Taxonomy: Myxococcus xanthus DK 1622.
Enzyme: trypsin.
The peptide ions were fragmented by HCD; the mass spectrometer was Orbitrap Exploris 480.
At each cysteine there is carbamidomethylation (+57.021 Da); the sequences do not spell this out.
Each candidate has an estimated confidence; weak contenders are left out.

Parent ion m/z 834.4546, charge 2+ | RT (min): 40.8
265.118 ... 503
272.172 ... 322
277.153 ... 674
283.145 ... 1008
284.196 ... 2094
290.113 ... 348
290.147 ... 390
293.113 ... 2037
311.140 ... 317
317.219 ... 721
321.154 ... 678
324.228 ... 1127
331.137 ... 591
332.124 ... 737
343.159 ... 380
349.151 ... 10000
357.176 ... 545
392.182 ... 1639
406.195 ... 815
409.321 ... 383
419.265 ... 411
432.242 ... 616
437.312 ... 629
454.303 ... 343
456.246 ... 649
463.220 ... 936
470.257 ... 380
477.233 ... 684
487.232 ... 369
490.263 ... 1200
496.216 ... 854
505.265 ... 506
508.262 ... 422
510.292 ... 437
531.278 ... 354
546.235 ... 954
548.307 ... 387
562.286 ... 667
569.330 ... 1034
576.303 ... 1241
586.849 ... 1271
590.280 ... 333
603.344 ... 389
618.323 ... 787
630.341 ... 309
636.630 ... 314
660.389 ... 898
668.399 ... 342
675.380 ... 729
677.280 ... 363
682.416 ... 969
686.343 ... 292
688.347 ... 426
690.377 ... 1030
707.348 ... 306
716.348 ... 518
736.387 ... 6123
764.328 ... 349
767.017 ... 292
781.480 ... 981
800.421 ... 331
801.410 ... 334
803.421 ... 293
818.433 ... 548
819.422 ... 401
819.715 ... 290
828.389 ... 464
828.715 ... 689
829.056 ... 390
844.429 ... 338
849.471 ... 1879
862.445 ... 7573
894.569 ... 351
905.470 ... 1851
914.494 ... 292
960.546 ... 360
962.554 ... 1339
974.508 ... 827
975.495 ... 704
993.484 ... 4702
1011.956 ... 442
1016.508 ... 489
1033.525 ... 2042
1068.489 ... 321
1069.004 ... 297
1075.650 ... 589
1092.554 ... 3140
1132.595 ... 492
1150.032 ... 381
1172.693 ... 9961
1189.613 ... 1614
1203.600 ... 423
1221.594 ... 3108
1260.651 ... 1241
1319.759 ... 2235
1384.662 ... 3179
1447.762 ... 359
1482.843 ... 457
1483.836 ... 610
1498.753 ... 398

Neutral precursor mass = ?
Mass (neutral) 1666.895 Da, computed as (m/z − 1.00728) × 2.

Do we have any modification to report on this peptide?
No, nothing to report.

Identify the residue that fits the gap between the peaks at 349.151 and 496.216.
The separation is 147.065, consistent with phenylalanine (F) at residue mass 147.068.

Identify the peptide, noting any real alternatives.
- NAYFPLLIPESYLK: 99%

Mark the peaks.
{"b3": 349.151, "y10": 1172.693, "y6": 736.387, "y11": 1319.759, "y7": 849.471, "y8": 962.554, "y10 2+": 586.849, "PLL internal": 324.228, "y11 2+": 660.389, "b4": 496.216, "b3-NH3": 332.124, "a3": 321.154, "PLLI internal": 437.312, "b3-H2O": 331.137, "y9": 1075.650, "y4": 510.292, "b6-H2O": 688.347, "PESYL internal": 590.280}
Another precursor seems to contribute: VLDGAILVLCSVAGVQSQSITVDR (3+), giving y2 290.147, b5 456.246, y4 490.263, b6 569.330, y5 603.344, b7 682.416, y6 690.377, b8 781.480, y7 818.433, b9 894.569, y8 905.470, y9 1033.525, y10 1132.595, y11 1189.613, y12 1260.651